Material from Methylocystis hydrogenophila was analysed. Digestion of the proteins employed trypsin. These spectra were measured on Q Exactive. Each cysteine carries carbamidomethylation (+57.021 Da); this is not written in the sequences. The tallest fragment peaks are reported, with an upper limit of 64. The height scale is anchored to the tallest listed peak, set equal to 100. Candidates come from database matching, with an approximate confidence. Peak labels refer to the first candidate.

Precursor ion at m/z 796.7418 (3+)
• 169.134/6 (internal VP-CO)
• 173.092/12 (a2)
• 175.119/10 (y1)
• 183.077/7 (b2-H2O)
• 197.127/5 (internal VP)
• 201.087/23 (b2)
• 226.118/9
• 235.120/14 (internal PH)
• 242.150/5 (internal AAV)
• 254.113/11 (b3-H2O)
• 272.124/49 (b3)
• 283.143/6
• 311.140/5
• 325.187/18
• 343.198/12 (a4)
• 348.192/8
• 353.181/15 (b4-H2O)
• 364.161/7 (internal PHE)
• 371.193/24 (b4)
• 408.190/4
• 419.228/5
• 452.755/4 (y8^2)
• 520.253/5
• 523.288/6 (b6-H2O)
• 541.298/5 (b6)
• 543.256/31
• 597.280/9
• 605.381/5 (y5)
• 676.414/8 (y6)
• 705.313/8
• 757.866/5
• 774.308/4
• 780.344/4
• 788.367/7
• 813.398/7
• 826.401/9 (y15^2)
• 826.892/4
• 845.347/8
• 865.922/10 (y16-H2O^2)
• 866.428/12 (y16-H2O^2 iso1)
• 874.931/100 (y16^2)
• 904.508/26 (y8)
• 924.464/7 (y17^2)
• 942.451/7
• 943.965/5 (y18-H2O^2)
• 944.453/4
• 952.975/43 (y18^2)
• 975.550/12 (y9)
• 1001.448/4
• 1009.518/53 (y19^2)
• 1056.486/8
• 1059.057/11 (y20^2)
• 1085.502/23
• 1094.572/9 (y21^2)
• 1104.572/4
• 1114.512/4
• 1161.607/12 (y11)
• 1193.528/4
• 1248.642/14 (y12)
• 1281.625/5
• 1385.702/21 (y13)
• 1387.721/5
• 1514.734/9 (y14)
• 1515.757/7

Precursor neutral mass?
Multiplying (m/z − 1.00728) by 3 gives a neutral mass of 2387.204 Da.

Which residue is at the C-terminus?
R, arginine.

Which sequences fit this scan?
- EAAVIGVPHEHSGEAPMAFIVAR - 99%

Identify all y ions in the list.
y1, y5, y6, y8, y9, y11, y12, y13, y14, y15, y16, y17, y18, y19, y20 and y21.